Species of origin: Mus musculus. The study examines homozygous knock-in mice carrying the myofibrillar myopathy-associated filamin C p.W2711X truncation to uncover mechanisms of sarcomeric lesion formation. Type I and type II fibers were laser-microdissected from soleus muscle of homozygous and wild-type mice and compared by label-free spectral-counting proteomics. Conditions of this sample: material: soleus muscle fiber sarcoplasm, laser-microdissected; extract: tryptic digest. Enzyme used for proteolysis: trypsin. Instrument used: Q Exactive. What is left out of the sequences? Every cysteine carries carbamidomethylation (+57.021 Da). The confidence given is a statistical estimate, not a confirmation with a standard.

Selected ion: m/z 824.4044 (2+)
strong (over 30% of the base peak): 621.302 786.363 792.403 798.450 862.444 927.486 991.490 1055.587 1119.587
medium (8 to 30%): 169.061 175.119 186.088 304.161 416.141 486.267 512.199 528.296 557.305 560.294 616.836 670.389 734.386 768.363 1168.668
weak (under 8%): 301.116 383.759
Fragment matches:
175.119  y1+ +R
304.161  y2+ +E
621.302  y5+ +AM(+15.99)V
734.386  y6+ +L
862.444  y7+ +Q
991.490  y8+ +E
1119.587  y9+ +K
560.294  y9++
616.836  y10++ +L
186.088  b2+ +GQ
301.116  b3+ +D
416.141  b4+ +D
786.363  b7+ +LKE
486.267  y4-CH4SO+
557.305  y5-CH4SO+
670.389  y6-CH4SO+
798.450  y7-CH4SO+
927.486  y8-CH4SO+
1055.587  y9-CH4SO+
528.296  y9-CH4SO++
1168.668  y10-CH4SO+
169.061  b2-NH3+
512.199  b5-NH3+
792.403  parent-CH4SO++
Sequence: GQDDLKEQLAM(+15.99)VER, 0.99
Molecular formula: C67H114N20O26S; Calculated monoisotopic mass: 1646.7934 Da; Explained intensity: 97%; Observed mass: 1646.794 Da; Order taken from the database: G1-Q2, A10-V12